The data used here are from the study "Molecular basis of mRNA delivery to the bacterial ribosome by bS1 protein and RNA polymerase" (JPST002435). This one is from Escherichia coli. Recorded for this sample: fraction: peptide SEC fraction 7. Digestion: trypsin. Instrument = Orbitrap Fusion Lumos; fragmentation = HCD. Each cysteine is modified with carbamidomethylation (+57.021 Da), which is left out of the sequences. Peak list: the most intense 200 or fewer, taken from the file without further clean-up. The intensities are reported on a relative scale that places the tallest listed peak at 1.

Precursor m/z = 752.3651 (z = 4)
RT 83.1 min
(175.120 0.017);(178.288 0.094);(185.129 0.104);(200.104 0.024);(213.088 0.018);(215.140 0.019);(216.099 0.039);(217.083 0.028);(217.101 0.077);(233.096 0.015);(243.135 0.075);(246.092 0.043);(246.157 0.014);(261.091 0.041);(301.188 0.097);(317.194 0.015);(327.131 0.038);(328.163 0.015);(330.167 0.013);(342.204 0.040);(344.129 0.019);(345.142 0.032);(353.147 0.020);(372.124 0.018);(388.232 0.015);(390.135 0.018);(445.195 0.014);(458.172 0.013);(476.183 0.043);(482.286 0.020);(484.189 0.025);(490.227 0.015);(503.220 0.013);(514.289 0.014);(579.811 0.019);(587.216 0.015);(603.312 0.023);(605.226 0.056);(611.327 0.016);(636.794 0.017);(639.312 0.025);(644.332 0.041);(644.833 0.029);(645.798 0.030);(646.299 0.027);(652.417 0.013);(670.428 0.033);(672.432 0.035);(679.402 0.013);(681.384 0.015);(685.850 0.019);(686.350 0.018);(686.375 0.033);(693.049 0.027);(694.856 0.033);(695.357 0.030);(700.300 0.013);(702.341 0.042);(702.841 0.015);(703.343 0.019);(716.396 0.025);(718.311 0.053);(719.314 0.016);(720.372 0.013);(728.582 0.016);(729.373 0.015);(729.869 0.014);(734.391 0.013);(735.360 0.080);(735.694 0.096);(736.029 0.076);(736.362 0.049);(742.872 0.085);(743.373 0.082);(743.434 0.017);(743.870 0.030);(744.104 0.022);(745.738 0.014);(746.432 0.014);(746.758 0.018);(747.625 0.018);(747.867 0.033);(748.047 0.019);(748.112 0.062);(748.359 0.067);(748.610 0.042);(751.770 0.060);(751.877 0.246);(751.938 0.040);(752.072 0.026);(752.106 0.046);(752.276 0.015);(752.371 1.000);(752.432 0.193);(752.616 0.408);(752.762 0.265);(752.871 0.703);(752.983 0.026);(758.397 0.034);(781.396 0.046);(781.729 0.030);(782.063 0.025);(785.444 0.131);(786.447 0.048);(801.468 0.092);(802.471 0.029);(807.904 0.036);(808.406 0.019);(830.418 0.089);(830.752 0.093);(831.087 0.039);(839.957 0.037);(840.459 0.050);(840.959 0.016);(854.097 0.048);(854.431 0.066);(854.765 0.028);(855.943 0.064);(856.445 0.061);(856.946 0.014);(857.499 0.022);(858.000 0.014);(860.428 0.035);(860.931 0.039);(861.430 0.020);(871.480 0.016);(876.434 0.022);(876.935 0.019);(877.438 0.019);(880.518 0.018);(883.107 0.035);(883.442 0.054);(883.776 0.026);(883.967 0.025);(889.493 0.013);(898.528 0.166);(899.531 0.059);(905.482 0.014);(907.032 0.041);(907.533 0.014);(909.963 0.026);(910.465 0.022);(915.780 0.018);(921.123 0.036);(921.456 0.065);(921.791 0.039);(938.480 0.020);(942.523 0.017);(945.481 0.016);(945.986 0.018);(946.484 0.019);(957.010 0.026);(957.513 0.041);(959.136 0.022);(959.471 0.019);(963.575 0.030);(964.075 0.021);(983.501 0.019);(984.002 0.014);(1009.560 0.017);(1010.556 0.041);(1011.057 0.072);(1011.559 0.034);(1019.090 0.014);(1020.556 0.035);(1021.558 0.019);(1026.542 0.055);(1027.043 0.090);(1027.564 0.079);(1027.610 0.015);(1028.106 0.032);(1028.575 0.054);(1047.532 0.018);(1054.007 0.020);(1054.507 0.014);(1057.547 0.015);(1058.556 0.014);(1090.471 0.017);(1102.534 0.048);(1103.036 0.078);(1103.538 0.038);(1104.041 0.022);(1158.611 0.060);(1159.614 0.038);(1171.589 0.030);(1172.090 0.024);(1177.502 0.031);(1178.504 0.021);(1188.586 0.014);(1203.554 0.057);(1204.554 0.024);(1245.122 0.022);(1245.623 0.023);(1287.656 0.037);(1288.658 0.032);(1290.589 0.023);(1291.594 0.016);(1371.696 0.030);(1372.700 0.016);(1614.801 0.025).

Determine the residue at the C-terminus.
R, that is, arginine.

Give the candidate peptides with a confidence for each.
- MNNSAFTFQTLHPDTIMDALFEHGIR (99%)

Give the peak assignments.
175.120 (y1); 246.092 (b2); 482.286 (y4); 611.327 (y5); 747.867 (prec-18^4); 748.112 (prec-17^4); 748.359 (prec-17^4+i); 748.610 (prec-17^4+2i); 758.397 (y6); 781.396 (y20^3); 781.729 (y20^3+i); 782.063 (y20^3+2i); 807.904 (y14^2); 808.406 (y14^2+i); 830.418 (y21^3); 830.752 (y21^3+i); 831.087 (y21^3+2i); 854.097 (y22^3); 854.431 (y22^3+i); 854.765 (y22^3+2i); 871.480 (y7); 876.434 (y15^2); 876.935 (y15^2+i); 877.438 (y15^2+2i); 883.107 (y23^3); 883.442 (y23^3+i); 883.776 (y23^3+2i); 921.123 (y24^3); 921.456 (y24^3+i); 921.791 (y24^3+2i); 942.523 (y8); 959.136 (y25^3); 959.471 (y25^3+i); 983.501 (y17^2); 984.002 (y17^2+i); 1047.532 (y18^2); 1057.547 (y9); 1058.556 (y9+i); 1171.589 (y20^2); 1172.090 (y20^2+i); 1188.586 (y10); 1245.122 (y21^2); 1245.623 (y21^2+i); 1614.801 (y14)

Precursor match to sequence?
By calculation the m/z is 752.3614, which means an error of +5.0 ppm.

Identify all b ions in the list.
b2.

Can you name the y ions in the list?
y1, y4, y5, y6, y7, y8, y9, y10, y14, y15, y17, y18, y20, y21, y22, y23, y24 and y25.

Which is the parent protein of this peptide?
Stress response kinase A (srkA, P0C0K3), residues 1 to 26.